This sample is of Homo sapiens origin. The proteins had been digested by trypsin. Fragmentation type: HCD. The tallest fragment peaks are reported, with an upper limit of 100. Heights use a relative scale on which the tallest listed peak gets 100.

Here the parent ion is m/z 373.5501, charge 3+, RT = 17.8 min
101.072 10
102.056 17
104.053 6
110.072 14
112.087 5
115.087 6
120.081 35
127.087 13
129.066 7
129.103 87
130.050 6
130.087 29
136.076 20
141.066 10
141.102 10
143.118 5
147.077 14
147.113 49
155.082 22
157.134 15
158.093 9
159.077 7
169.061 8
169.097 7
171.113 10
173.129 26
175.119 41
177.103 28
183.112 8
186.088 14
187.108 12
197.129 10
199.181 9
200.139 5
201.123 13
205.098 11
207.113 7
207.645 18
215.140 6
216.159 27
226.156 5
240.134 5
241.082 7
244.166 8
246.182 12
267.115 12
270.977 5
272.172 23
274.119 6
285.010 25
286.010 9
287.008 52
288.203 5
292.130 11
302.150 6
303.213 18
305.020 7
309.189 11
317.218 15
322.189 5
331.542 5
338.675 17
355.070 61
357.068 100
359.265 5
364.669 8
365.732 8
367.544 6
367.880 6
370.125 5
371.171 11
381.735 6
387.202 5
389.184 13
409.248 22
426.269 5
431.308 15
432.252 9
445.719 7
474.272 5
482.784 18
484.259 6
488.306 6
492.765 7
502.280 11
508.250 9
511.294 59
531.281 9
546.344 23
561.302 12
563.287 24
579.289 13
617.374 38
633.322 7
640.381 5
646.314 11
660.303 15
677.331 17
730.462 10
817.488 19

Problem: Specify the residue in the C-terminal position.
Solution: Arginine, symbol R.

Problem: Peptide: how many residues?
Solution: 10 amino acid residues.

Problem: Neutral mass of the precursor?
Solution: The expression (m/z − 1.00728) × 3 evaluates to 1117.628 Da.

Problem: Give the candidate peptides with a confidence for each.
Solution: {"PGFSIADKKR": 0.99}

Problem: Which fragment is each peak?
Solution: 175.119 (y1) | 303.213 (y2) | 431.308 (y3) | 216.159 (y3++) | 617.374 (y5) | 309.189 (y5++) | 730.462 (y6) | 365.732 (y6++) | 817.488 (y7) | 409.248 (y7++) | 482.784 (y8++) | 322.189 (y8+++) | 511.294 (y9++) | 155.082 (b2) | 302.150 (b3) | 389.184 (b4) | 158.093 (y1-NH3) | 207.645 (y3-NH3++) | 474.272 (y8-NH3++) | 371.171 (b4-H2O) | 484.259 (b5-H2O) | 127.087 (a2) | 367.544 (parent-H2O+++) | 274.119 (GFS-H2O internal) | 292.130 (GFS internal) | 112.087 (imm R-NH3) | 120.081 (imm F) | 367.880 (parent-H2O+++ M+1)